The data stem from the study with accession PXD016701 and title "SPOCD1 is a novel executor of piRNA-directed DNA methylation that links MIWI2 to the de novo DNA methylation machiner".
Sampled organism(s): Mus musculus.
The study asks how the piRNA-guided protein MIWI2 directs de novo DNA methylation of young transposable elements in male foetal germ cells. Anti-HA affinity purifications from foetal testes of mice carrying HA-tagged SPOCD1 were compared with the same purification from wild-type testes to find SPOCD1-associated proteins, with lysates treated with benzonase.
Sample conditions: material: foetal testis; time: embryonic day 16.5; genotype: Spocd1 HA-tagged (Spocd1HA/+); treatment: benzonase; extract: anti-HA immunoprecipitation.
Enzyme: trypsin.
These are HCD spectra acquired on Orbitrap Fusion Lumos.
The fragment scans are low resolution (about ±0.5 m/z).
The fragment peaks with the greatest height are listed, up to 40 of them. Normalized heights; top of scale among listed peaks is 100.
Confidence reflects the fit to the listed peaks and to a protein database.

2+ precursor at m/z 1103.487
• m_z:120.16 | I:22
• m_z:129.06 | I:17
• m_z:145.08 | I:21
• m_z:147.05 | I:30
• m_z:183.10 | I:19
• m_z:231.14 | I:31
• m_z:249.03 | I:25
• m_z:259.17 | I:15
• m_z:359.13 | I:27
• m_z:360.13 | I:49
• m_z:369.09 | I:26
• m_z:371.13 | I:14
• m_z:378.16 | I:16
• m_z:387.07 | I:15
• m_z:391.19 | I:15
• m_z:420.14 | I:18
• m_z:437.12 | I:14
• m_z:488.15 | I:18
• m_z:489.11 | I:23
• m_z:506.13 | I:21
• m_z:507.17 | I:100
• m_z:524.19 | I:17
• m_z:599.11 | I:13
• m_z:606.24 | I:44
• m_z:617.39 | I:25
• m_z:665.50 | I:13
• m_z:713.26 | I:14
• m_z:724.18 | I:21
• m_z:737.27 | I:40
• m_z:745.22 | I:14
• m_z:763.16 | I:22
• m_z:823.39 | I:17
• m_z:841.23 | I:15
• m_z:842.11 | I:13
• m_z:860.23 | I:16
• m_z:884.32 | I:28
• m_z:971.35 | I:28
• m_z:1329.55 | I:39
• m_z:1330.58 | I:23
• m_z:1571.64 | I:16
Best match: FTEEQGANPC(+57.02)TSFMVSC(+57.02)LK (confidence 99%)
Calculated mass: 2204.9541 Da
Cleavages seen: 11 of 18
Source protein: Gem (Nuclear organelle) associated protein 4 (Gemin4, Q6P6L6)
Protein positions: 590-608
Neutral mass: 2204.959 Da
Fragment annotation: 507.17: y(4) or b(4) | 360.13: b(3)-H2O | 606.24: y(5) | 737.27: y(6) | 1329.55: y(11) | 231.14: b(2)-H2O | 147.05: y(1) | 971.35: y(8) | 884.32: y(7) | 249.03: b(2) | 1330.58: y(11) 13C | 489.11: b(4)-H2O | 763.16: b(7) | 420.14: y(3) | 129.06: y(1)-H2O | 378.16: b(3) | 860.23: b(8)-NH3 | 1571.64: y(14) | 745.22: b(7)-H2O | 713.26: y(12)-H2O++ | 665.50: y(11)++